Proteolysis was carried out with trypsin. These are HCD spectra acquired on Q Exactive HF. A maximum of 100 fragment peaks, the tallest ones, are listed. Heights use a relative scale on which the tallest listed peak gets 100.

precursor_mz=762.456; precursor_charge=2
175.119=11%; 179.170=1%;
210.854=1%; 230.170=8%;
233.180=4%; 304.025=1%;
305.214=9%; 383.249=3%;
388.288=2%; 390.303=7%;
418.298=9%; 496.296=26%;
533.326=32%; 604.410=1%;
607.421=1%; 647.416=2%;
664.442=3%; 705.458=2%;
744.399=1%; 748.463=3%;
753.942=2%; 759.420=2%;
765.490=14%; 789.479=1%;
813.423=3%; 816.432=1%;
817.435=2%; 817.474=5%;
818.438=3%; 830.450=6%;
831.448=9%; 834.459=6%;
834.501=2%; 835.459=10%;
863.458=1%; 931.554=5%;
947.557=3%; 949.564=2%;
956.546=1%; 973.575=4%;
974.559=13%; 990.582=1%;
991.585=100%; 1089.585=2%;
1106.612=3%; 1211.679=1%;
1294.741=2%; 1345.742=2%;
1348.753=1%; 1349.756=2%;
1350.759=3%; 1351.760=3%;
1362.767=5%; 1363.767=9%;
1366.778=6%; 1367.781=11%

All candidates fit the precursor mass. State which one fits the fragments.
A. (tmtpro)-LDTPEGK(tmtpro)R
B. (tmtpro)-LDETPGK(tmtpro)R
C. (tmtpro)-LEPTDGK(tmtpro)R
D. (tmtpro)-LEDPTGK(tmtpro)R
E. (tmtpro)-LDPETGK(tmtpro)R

Candidate E, (tmtpro)-LDPETGK(tmtpro)R.

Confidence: almost certain
Peak assignments: {"175.119": "y_1+", "305.214": "cleaved tag", "383.249": "y_4++", "390.303": "a_1+", "418.298": "b_1+", "496.296": "y_6++", "533.326": "b_2+", "607.421": "y_2+", "647.416": "y_3-NH3+", "664.442": "y_3+", "748.463": "y_4-NH3+", "753.942": "precursor-NH3++", "759.420": "b_4+", "765.490": "y_4+", "817.474": "internal PETGK(tmtpro)", "973.575": "y_6-H2O+", "974.559": "y_6-NH3+", "991.585": "y_6+", "1089.585": "y_7-NH3+", "1106.612": "y_7+"}